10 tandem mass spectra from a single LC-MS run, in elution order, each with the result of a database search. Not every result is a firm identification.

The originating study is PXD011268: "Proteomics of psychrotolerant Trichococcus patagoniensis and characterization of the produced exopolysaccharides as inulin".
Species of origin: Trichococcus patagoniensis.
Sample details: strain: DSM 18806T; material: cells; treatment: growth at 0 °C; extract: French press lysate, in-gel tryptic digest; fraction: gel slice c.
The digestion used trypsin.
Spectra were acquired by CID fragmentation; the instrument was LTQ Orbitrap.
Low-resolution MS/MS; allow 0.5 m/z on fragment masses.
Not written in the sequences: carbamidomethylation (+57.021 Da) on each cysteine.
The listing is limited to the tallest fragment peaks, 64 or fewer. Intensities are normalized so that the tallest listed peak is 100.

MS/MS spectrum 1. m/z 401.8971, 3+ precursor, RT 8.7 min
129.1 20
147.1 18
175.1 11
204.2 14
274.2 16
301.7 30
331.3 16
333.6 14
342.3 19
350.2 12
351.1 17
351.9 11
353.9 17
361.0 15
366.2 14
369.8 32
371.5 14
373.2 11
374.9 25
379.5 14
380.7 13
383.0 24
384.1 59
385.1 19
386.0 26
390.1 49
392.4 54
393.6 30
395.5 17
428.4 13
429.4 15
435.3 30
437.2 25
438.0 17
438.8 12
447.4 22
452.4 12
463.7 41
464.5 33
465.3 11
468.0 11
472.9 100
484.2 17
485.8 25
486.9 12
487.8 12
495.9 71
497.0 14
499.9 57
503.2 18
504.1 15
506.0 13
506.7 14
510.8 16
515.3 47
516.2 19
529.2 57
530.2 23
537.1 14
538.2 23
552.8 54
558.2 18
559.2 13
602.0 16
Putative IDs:
1. STRKEVGDAIK: 50%
2. something unlisted: 50%
Fragment assignments: y1+ = 147.1 | y6++ or b5++ = 301.7 | y3+ = 331.3 | y7++ = 366.2 | b8++ = 437.2 | b9++ = 472.9 | y5+ = 503.2 | b10++ = 529.2

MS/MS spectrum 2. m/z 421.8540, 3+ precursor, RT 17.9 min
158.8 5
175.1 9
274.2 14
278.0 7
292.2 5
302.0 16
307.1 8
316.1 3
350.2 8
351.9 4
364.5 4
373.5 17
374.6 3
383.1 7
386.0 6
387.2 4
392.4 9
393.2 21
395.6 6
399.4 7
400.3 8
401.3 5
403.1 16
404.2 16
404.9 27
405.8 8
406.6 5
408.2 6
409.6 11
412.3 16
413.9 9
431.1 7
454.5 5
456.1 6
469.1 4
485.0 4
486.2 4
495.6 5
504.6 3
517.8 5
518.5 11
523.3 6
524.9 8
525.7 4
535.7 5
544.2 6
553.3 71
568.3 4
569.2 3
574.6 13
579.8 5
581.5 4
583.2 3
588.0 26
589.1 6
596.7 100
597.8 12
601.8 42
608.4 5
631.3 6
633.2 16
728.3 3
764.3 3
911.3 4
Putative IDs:
1. ASGHFMDDEVR: 99%
Molecular formula: C52H78N16O19S
Calculated monoisotopic mass: 1262.5350 Da
Intensity explained: 41%
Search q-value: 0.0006
Fragment assignments: y1+ = 175.1 | y2+ = 274.2 | b6-H2O++ = 307.1 | b7++ or y6-H2O++ = 373.5 | y3+ = 403.1 | y4+ = 518.5 | y8++ = 524.9 | y9++ = 553.3 | y10++ = 596.7 | b6+ = 631.3 | y5+ = 633.2 | y6+ = 764.3 | y7+ = 911.3

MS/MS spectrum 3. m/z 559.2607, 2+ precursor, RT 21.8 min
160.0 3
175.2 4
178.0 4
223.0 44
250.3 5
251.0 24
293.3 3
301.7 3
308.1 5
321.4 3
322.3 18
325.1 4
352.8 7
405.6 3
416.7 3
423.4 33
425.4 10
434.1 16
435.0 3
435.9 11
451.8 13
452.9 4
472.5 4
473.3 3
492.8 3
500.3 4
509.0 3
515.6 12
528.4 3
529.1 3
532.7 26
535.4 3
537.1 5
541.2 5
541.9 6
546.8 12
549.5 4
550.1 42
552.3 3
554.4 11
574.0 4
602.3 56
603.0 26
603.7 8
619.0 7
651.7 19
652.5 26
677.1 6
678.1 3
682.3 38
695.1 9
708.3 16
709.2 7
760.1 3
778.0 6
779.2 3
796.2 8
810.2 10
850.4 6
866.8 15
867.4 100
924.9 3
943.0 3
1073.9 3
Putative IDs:
1. SYGQQMTFR: 99%
Molecular formula: C48H72N14O15S
Calculated monoisotopic mass: 1116.5022 Da
Intensity explained: 55%
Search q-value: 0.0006
Fragment assignments: y1+ = 175.2 | a2+ = 223.0 | b2+ = 251.0 | b3+ = 308.1 | y2+ = 322.3 | y6++ = 405.6 | y3+ = 423.4 | y7-H2O++ = 425.4 | y7++ = 434.1 | b4+ = 435.9 | y8++ = 515.6 | y4-NH3+ = 537.1 | prec-H2O++ = 550.1 | y4+ = 554.4 | b6-H2O+ = 677.1 | y5+ = 682.3 | b6+ = 695.1 | b7+ = 796.2 | y6+ = 810.2 | y7-NH3+ = 850.4 | y7+ = 867.4

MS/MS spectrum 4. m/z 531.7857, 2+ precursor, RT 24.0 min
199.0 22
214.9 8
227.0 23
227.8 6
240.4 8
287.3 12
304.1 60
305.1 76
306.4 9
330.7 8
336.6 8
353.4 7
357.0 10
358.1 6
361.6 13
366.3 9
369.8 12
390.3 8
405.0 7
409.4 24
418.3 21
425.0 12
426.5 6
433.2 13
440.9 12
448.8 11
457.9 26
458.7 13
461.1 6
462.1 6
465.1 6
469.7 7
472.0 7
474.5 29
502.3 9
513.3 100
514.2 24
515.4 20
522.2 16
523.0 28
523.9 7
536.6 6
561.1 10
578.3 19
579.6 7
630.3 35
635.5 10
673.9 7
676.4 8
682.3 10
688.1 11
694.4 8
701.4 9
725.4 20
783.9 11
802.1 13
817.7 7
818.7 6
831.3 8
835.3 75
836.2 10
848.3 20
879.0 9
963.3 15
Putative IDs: no confident match

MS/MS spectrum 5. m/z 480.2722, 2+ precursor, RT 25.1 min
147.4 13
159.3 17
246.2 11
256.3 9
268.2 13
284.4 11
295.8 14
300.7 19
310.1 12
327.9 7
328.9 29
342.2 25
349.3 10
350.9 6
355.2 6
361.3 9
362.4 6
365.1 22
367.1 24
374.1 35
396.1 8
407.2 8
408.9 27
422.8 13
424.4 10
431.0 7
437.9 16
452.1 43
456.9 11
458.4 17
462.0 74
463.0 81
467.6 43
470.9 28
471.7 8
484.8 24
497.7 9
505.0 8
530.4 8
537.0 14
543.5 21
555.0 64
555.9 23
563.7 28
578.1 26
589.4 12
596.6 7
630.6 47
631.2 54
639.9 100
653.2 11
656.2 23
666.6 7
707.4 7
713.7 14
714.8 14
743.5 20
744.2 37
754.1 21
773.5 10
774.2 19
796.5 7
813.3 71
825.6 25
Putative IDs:
1. SQIQAWVK: 25%
2. something unlisted: 75%
Fragment assignments: y2+ = 246.2 | b3+ = 328.9 | b4+ = 456.9 | y5+ = 631.2 | y6+ = 744.2 | b7+ = 813.3

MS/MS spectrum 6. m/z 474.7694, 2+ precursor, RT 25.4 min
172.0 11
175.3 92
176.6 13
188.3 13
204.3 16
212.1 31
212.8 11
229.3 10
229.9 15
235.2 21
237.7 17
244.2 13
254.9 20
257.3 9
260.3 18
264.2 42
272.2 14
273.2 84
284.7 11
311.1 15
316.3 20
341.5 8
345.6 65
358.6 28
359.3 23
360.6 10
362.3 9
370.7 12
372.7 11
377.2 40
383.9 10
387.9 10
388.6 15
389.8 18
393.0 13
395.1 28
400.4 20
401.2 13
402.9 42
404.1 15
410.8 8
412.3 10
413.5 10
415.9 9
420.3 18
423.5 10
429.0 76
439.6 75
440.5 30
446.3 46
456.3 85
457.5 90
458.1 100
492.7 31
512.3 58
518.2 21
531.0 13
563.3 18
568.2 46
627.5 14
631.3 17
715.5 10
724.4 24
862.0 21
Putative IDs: not identified

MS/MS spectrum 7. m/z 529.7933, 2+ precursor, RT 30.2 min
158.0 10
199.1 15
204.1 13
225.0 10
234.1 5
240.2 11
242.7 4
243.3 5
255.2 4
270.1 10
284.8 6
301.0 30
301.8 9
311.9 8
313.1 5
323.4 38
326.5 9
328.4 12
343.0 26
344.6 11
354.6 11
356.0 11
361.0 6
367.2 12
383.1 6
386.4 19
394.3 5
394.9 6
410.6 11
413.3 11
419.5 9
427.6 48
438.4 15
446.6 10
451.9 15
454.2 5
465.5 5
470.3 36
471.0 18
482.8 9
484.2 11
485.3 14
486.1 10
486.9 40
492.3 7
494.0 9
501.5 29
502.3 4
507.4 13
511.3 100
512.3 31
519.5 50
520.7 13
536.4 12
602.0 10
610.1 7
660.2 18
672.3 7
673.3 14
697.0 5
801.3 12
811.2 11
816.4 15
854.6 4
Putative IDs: no peptide assigned

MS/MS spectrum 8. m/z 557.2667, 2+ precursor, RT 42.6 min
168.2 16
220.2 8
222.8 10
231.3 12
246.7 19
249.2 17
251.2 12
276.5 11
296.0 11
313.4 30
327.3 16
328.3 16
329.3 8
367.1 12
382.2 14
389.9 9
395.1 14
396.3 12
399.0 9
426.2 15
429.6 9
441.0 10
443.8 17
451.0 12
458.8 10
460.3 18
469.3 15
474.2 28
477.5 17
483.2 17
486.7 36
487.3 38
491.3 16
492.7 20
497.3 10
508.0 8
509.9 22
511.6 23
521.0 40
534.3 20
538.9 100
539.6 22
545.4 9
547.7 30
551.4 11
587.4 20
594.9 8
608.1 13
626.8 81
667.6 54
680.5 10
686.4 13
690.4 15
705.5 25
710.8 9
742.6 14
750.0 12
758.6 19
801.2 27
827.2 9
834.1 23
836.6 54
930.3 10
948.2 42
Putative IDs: no confident match

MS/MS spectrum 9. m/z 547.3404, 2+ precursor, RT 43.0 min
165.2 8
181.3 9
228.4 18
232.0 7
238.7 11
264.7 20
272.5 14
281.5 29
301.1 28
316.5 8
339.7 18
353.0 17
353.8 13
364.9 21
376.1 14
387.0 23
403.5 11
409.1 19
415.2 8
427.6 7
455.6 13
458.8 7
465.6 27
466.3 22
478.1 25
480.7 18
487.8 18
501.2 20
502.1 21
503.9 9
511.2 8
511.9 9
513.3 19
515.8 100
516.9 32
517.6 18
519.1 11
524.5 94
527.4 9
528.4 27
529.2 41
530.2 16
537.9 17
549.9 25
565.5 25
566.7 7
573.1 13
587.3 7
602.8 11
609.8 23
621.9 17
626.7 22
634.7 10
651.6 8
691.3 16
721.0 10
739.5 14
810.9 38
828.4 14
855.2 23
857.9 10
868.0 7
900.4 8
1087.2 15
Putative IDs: unassigned

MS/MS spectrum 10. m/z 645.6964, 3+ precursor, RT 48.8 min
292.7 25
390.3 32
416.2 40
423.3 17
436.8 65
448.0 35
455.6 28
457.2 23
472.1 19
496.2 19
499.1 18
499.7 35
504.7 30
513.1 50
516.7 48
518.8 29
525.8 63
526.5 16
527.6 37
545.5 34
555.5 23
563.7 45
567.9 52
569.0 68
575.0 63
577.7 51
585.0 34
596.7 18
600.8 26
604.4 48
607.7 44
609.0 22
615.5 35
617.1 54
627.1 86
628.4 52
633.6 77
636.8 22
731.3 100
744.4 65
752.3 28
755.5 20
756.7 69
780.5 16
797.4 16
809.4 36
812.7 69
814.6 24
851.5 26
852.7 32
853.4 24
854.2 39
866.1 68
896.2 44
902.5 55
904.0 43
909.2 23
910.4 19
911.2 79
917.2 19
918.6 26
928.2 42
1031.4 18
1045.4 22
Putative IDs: none found